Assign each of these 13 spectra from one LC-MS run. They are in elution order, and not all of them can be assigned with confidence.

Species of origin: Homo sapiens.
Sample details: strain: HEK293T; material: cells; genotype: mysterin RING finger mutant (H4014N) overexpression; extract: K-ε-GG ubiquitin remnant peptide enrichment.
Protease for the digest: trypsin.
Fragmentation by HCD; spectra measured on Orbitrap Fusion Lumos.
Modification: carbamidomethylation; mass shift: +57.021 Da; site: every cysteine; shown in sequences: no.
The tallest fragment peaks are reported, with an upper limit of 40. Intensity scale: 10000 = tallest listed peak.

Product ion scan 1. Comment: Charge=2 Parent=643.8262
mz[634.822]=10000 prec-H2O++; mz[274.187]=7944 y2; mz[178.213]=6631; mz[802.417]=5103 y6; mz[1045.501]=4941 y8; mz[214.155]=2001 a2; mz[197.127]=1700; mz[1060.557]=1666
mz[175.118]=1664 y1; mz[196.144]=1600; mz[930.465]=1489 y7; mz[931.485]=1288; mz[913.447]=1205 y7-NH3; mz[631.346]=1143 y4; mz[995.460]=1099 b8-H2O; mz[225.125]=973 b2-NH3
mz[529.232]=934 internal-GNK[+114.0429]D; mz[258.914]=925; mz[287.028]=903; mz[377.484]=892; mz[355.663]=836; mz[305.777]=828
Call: QLDQGNK[+114.0429]DVR
Reliability: very high
Elemental formula: C51H87N19O20; Precursor mass error: +0.3 ppm; Share of listed intensity explained: 69%; Source protein: Spartin (SPART, Q8N0X7); Order taken from the database: Q1-L2, G5-N6, K7-D8

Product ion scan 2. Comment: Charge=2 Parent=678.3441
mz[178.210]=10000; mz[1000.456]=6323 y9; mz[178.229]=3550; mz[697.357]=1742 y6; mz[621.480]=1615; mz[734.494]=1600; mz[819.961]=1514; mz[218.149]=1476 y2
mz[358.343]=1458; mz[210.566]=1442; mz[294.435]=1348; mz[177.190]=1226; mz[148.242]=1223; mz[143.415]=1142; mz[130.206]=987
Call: K[+114.0429]LSSETYSQAK
Reliability: high
Elemental formula: C57H94N16O22; Precursor mass error: +0.6 ppm; Share of listed intensity explained: 26%; Source protein: RNA cytosine C(5)-methyltransferase NSUN2 (NSUN2, Q08J23); Order taken from the database: K1-L2, S3-E5, T6-Q9, A10-K11

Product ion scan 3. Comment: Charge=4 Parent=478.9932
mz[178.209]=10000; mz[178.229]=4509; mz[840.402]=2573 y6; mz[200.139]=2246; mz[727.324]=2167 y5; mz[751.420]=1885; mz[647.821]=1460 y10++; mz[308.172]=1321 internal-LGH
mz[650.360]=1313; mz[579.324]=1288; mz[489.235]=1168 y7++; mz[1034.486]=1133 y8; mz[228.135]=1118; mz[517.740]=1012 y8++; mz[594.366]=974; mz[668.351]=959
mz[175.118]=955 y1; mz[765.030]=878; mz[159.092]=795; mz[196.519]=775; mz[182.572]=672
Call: KQNFTFLGHIQTCYR
Reliability: high
Elemental formula: C86H129N25O23S; Precursor mass error: +1.2 ppm; Share of listed intensity explained: 30%; Source protein: Midasin (MDN1, Q9NU22); Order taken from the database: K1-T5, F6-L7, Q11-Y14

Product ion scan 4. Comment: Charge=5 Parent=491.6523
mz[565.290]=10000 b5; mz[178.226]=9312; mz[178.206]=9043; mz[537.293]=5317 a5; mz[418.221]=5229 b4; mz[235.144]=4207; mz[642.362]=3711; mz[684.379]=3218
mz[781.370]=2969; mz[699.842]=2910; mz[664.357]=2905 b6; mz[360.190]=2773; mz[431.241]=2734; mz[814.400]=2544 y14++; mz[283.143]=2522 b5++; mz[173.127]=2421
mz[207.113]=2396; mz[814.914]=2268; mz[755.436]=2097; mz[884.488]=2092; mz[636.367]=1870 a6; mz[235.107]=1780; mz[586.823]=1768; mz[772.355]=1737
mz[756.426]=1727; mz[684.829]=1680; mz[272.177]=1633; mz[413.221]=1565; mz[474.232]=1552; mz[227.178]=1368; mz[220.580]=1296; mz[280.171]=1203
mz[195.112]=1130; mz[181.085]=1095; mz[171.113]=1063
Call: RGFGFVYFQNHDAADKAAVVK[+114.0429]
Reliability: low
Not ruled out: RGFGFVYFQNHDAADK[+114.0429]AAVVK - very low
The fragments leave the site open.

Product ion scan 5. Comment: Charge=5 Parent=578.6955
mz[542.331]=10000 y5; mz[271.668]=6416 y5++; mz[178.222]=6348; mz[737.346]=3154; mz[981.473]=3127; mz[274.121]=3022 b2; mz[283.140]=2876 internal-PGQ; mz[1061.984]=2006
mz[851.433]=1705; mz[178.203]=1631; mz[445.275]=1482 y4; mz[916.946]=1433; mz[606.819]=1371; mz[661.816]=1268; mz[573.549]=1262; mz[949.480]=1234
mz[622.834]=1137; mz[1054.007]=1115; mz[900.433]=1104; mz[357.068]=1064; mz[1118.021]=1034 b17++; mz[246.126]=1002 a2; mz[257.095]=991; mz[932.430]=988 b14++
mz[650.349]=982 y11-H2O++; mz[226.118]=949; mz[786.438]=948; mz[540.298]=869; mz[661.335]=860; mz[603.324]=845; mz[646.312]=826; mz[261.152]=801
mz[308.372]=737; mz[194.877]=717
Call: LCYSSDHEK[+114.0429]LKPQYLEELPGQLK
Reliability: very low
Not ruled out: LCYSSDHEKLK[+114.0429]PQYLEELPGQLK - very low
The fragments leave the site open.

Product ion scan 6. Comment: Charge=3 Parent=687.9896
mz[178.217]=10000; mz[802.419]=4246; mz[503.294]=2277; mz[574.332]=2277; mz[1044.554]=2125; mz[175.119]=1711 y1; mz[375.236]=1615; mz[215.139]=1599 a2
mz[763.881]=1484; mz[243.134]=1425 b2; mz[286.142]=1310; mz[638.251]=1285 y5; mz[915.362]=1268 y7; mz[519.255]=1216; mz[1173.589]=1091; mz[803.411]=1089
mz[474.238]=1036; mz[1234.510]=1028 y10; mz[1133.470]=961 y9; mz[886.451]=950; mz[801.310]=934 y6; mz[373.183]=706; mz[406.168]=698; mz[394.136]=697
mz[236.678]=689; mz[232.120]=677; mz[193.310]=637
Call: ELTELK[+114.0429]TFANYSTCDR
Reliability: high
Elemental formula: C87H136N24O32S; Precursor mass error: -0.2 ppm; Share of listed intensity explained: 23%; Source protein: NAD(+) hydrolase SARM1 (SARM1, Q6SZW1); Order taken from the database: E1-L2, T3-K6, F8-A9, S12-D15

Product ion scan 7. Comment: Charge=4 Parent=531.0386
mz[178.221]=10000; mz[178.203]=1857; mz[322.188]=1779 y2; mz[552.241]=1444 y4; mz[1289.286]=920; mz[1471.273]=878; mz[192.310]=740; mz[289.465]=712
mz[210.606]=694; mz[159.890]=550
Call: K[+114.0429]LQFLELQKDLVDDFR
Reliability: very low
Not ruled out: KLQFLELQK[+114.0429]DLVDDFR - very low
The fragments leave the site open.

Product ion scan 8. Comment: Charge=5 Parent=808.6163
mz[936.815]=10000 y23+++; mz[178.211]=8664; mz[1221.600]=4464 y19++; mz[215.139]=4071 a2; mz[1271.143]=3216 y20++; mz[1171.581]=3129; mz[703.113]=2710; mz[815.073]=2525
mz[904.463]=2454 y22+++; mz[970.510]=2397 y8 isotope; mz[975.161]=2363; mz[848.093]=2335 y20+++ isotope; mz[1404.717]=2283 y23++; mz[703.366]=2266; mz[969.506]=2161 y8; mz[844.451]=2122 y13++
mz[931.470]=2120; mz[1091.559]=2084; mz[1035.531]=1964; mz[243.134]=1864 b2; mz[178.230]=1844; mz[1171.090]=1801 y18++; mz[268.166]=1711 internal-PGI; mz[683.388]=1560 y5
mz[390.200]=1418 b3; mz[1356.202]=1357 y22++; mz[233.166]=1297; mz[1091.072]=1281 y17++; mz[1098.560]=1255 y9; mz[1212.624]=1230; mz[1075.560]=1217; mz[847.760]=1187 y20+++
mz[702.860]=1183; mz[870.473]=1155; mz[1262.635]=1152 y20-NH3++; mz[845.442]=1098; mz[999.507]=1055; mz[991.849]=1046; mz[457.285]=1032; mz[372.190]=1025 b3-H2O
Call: EIFISNITQANPGIVTCLENHPHK[+114.0429]LETGQFLTFR
Reliability: high
Elemental formula: C180H280N50O54S; Precursor mass error: +0.7 ppm; Share of listed intensity explained: 56%; Source protein: Ubiquitin-like modifier-activating enzyme 6 (UBA6, A0AVT1); Order taken from the database: E1-I2, I4-N11, G13-I14, L18-H21, P22-L25, T27-Q29, F30-R34

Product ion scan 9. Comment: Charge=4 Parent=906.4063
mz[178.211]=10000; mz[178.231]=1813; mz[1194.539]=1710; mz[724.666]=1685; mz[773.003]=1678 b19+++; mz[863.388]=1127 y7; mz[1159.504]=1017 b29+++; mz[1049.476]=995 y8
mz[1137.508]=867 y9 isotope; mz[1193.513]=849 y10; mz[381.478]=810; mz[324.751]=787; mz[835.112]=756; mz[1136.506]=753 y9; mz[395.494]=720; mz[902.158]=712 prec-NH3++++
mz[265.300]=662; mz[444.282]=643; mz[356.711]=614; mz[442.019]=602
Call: HNDLDDVGKDVYHHTFFEM[+15.9949]LGSWSFGDYFK
Reliability: low

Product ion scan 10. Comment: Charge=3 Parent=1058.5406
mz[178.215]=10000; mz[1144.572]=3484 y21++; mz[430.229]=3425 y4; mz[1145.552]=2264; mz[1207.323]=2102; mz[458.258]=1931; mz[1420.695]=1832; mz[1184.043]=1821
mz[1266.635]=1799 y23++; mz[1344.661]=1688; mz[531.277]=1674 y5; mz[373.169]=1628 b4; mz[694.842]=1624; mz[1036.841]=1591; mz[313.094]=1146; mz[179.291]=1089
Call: LSDGIGVMLPQVLK[+114.0429]GMTSESDSIGLTPGEK
Reliability: low

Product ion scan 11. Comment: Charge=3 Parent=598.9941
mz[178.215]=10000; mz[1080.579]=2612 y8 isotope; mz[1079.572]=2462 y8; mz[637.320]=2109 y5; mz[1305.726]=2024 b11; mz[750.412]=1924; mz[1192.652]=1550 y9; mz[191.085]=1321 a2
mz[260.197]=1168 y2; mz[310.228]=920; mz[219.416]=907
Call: MSASILLSK[+114.0429]LFDDLK
Reliability: high
Elemental formula: C80H135N19O25S; Precursor mass error: +0.4 ppm; Share of listed intensity explained: 49%; Source protein: Protein unc-45 homolog A (UNC45A, Q9H3U1); Order taken from the database: M1-L6, S8-L10, L14-K15

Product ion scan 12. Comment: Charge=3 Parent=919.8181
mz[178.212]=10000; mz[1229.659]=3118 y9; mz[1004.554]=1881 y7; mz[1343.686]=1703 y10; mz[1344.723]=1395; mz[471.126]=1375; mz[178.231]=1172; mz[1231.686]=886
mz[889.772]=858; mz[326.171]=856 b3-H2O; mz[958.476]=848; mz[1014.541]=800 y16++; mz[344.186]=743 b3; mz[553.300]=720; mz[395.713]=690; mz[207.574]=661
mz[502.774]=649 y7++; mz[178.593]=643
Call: ETLISWLQAQMLNPQPEK[+114.0429]TFIR
Reliability: low

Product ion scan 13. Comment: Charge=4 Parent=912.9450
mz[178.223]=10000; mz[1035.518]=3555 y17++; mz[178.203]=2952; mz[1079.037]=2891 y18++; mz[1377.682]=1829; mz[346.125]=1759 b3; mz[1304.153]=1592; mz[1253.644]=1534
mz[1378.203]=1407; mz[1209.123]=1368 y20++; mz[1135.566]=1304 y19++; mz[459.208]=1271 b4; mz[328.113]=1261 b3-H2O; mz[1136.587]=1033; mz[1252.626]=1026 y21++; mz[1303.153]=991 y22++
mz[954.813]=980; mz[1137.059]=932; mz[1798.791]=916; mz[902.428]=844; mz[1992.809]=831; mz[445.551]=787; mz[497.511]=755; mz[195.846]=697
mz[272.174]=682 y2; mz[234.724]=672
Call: DTEIFYQFTSFLSPGIIYHCDLTKEELEPR
Reliability: high
Elemental formula: C167H246N38O52S; Precursor mass error: +0.4 ppm; Share of listed intensity explained: 37%; Source protein: Prolyl endopeptidase (PREP, P48147); Order taken from the database: D1-E3, F5-F8, P14-E28, P29-R30